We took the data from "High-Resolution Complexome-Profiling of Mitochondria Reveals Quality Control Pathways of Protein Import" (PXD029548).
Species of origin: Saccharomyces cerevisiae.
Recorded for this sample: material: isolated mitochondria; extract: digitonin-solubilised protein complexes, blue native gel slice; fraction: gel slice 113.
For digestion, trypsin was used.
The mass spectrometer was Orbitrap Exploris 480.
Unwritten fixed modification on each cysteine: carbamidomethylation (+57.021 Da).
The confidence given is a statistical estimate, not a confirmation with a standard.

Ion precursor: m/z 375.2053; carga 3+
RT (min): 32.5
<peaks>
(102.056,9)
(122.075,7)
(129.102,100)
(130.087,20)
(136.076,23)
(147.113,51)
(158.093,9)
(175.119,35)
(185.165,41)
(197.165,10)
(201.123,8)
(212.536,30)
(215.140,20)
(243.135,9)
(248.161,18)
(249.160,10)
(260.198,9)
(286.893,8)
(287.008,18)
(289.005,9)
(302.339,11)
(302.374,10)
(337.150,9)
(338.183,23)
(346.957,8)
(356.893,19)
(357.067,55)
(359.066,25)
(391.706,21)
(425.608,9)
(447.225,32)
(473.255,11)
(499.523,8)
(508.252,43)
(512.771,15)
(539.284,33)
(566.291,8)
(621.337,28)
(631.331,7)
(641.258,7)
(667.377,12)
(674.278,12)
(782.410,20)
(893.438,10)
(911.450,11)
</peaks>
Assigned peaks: 147.113 y(1) +K; 248.161 y(2) +T; 539.284 y(5) +YGA; 667.377 y(6) +K; 782.410 y(7) +D; 391.706 y(7)^2; 911.450 y(8) +E; 512.771 y(9)^2 +L; 129.102 y(1)-H2O; 130.087 y(1)-NH3; 893.438 y(8)-H2O; 447.225 y(8)-H2O^2; 185.165 a(2); 102.056 immonium E; 136.076 immonium Y
Top hit: VLEDKYGATK, 99%
Calculated mass: 1122.5921 Da
Precursor error: +1.8 ppm
Intensity explained: 47%
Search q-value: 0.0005
Source protein: Enoyl-[acyl-carrier-protein] reductase, mitochondrial (ETR1, P38071)
Protein positions: 219-228
Organism: Saccharomyces cerevisiae
Stretches of unproven order: Y6-A8